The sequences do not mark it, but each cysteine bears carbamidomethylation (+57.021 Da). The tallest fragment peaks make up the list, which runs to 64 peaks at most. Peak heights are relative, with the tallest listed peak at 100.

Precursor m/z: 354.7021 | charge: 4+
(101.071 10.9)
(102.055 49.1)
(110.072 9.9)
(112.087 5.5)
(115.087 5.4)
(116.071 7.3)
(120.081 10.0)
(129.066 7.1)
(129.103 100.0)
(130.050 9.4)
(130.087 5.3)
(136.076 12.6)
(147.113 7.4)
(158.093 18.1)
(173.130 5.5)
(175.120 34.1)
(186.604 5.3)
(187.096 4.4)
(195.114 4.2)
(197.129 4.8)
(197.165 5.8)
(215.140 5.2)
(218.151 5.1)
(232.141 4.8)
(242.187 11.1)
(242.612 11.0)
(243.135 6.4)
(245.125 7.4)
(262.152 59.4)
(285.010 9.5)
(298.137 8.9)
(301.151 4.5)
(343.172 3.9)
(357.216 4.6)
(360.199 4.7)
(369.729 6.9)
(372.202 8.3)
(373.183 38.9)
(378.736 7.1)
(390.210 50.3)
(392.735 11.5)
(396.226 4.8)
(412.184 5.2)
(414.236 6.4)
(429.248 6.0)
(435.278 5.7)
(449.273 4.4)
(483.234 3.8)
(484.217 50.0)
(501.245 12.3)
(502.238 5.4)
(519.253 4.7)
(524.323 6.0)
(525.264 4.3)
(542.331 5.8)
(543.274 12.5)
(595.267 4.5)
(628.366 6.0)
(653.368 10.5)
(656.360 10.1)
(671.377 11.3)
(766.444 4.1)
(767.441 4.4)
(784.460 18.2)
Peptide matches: {"IKDGKLELEQSR": "98%"}
Modified residues: none
Calculated mass: 1414.7780 Da
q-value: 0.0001
Precursor neutral mass: 1414.779 Da
Order not shown by the fragments: I1-K2, L6-E7
Labelled peaks: 175.120 y1+, 262.152 y2+, 390.210 y3+, 519.253 y4+, 242.187 b2+, 357.216 b3+, 414.236 b4+, 542.331 b5+, 784.460 b7+, 392.735 b7++, 449.273 b8++, 158.093 y1-NH3+, 245.125 y2-NH3+, 372.202 y3-H2O+, 373.183 y3-NH3+, 186.604 y3-H2O++, 187.096 y3-NH3++, 501.245 y4-H2O+, 396.226 b4-H2O+, 524.323 b5-H2O+, 766.444 b7-H2O+, 215.140 int. LE-CO, 243.135 int. LE, 301.151 int. KDG, 429.248 int. KDGK, 101.071 immonium Q, 102.055 immonium E, 112.087 immonium R-NH3

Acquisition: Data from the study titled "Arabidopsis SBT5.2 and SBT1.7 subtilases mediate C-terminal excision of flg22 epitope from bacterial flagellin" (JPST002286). Sample details: organism: Arabidopsis thaliana; strain: Columbia; material: submerged culture medium; genotype: wild type; medium: B5 liquid medium with 1% sucrose; extract: Lys-C/trypsin digest. Digested with trypsin. Precursors were fragmented using HCD; instrument: Q Exactive.